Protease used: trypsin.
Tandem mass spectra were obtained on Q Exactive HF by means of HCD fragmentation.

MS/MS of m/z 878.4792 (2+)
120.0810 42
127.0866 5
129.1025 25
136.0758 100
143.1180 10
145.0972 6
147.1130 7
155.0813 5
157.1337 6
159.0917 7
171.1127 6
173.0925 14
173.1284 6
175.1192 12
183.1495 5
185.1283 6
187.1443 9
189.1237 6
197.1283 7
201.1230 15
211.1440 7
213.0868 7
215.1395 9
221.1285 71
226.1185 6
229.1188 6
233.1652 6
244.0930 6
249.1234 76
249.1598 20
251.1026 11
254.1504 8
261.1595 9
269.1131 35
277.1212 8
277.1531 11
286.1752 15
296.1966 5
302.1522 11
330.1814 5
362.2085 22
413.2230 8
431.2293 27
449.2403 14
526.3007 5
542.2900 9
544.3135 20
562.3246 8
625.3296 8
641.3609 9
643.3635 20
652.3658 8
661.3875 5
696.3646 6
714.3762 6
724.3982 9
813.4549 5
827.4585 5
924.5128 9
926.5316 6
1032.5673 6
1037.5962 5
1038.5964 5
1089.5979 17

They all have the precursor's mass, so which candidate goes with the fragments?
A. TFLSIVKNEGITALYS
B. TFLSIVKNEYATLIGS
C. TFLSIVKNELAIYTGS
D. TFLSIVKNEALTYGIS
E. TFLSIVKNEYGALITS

The answer is A, TFLSIVKNEGITALYS. b and y ions matched: 10 for A, 7 for B, 7 for C, 7 for D and 7 for E.

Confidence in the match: 99%
Fragment matches:
120.0810,F immonium
136.0758,Y immonium
143.1180,GI-28 internal
145.0972,TA-28 internal
155.0813,TA-18 internal
157.1337,AL-28 internal
171.1127,GI internal
173.0925,TA internal
173.1284,LS-28 internal
185.1283,AL internal
187.1443,IT-28 internal
197.1283,IT-18 internal
201.1230,LS internal
215.1395,IT internal
221.1285,a2
233.1652,FL-28 internal
244.0930,NE internal
249.1234,b2
249.1598,LY-28 internal
251.1026,y2-18
261.1595,FL internal
269.1131,y2
277.1531,LY internal
286.1752,ITA internal
362.2085,b3
431.2293,b4-18
449.2403,b4
544.3135,b5-18
562.3246,b5
643.3635,b12-18^2
652.3658,b12^2
661.3875,b6
724.3982,y7
1032.5673,b9
1089.5979,b10